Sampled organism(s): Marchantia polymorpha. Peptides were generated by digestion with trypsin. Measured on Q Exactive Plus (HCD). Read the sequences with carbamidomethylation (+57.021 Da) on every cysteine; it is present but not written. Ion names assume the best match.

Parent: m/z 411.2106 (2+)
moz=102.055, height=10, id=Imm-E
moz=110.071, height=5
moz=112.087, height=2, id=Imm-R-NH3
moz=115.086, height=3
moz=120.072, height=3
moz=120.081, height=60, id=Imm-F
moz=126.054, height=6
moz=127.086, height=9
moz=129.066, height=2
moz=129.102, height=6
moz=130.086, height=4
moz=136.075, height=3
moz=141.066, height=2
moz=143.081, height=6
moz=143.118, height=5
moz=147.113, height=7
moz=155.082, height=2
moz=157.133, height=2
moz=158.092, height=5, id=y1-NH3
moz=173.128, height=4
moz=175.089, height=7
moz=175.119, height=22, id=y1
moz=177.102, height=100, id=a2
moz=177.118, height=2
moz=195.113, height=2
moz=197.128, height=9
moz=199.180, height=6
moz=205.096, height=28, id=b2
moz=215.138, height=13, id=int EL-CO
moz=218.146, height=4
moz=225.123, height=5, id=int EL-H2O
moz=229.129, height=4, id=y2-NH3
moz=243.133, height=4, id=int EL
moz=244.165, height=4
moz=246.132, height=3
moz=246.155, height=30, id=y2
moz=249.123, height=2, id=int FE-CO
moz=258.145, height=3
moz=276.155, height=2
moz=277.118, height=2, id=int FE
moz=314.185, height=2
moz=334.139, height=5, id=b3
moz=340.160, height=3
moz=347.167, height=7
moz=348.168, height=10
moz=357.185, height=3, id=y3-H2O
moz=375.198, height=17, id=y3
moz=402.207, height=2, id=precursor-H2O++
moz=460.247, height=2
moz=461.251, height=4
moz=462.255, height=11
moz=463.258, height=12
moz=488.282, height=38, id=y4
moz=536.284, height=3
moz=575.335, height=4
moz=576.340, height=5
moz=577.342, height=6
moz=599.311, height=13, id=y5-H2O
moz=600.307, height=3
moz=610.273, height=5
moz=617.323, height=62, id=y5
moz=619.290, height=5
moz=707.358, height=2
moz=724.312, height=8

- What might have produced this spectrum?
  GFELEAR - very high

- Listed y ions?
  y1, y2, y3, y4 and y5.